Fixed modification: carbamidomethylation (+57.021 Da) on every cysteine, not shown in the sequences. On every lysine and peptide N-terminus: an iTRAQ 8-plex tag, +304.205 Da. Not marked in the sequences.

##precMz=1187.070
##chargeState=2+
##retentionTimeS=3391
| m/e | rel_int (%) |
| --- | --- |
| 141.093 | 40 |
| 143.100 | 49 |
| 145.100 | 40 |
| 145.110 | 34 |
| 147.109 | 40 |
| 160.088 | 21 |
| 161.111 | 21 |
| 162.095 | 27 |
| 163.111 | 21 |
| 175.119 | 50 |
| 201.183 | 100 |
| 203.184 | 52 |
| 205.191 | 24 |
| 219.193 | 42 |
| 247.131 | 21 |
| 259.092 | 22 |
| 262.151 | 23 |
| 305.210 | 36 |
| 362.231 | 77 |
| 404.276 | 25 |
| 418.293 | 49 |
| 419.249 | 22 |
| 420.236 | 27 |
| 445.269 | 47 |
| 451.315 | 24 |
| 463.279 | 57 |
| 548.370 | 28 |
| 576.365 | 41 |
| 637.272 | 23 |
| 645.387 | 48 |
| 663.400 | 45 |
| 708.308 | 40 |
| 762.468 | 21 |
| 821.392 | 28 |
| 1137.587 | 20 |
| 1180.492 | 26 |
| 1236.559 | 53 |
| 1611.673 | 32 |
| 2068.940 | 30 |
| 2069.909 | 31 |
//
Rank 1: GTLSVMEDSAQEIATCNSR - 99%
Monoisotopic mass: 2372.1255 Da; Matched intensity: 46%; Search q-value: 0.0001; Source protein: Basal cell adhesion molecule (BCAM, P50895); Order not shown by the fragments: M6-D8, S9-E12, T15-N17
Peak labels:
b_1 362.231
b_2 463.279
y_11 1236.559
y_1 175.119
b_4-H2O 645.387
b_2-H2O 445.269
b_4 663.400
b_3 576.365
y_6 708.308
cleaved tag 305.210
y_14 1611.673
y_7 821.392
a_3 548.370
y_2 262.151
y_5 637.272
b_5 762.468
b_8 1137.587

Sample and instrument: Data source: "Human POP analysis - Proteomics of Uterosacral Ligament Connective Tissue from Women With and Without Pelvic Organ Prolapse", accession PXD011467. Organism of origin: Homo sapiens. The sample was digested using trypsin. The instrument was Q Exactive.